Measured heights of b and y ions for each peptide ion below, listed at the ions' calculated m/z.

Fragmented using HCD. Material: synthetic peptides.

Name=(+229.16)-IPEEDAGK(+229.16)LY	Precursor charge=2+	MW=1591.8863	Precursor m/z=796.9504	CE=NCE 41
ProductMz	Intensity (%)	Annotation
182.081	1	y1+
295.165	2	y2+
343.254	100	b1+
440.307	3	b2+
569.350	9	b3+
625.827	2	y9++
649.871	8	b8++
652.423	17	y3+
698.392	5	b4+
709.445	34	y4+
780.482	54	y5+
813.419	23	b5+
884.456	7	b6+
895.509	18	y6+
941.478	4	b7+
1024.551	16	y7+
1153.594	9	y8+
1250.647	63	y9+

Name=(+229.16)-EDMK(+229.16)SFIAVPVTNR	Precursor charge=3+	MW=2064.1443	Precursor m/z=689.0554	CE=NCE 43
ProductMz	Intensity (%)	Annotation
175.119	84	y1+
289.162	16	y2+
293.669	3	y5++
359.213	31	b1+
390.210	18	y3+
474.240	98	b2+
481.773	19	b4++
489.278	10	y4+
525.289	42	b5++
586.331	91	y5+
598.823	91	b6++
605.280	14	b3+
655.365	72	b7++
685.399	15	y6+
690.883	100	b8++
730.943	4	y11++
740.418	18	b9++
756.436	29	y7+
796.463	10	y12++
869.520	13	y8+
946.024	4	b13++
1016.589	9	y9+
1103.621	11	y10+
1196.639	4	b6+

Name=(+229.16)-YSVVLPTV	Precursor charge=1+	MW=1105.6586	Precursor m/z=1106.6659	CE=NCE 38
ProductMz	Intensity (%)	Annotation
219.134	3	y2+
316.187	6	y3+
393.234	23	b1+
480.266	69	b2+
579.334	100	b3+
678.402	76	b4+
791.486	14	b5+